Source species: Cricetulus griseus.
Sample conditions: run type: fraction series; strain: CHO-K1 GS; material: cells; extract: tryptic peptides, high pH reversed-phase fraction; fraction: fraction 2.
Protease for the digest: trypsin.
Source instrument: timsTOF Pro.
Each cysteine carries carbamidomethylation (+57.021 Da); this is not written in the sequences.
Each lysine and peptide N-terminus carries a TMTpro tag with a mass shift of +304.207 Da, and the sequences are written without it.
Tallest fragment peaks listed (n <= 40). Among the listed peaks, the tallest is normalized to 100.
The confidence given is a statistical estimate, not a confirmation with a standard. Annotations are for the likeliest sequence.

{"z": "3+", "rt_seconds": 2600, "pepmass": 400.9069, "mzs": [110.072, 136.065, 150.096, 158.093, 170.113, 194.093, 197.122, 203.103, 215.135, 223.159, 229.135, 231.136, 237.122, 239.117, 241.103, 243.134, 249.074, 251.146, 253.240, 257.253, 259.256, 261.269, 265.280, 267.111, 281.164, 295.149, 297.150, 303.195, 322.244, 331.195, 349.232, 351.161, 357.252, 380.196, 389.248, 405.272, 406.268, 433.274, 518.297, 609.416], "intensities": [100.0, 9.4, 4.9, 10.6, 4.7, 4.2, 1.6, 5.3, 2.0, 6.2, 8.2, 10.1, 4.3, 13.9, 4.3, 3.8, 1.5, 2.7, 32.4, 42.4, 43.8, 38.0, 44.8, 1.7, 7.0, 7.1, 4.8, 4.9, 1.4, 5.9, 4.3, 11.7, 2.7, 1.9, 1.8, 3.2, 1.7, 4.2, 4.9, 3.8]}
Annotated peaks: 389.248 = y3, 518.297 = y4, 433.274 = b1, 158.093 = y1-17, 405.272 = a1, 380.196 = internal-LHE, 110.072 = immonium H
Best candidate: QLHEITR (highly likely)
PTMs: only the fixed ones; Calculated monoisotopic mass: 1199.6947 Da; Precursor mass error: +3.5 ppm; Share of listed intensity explained: 27%; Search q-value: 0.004; Species: Cricetulus griseus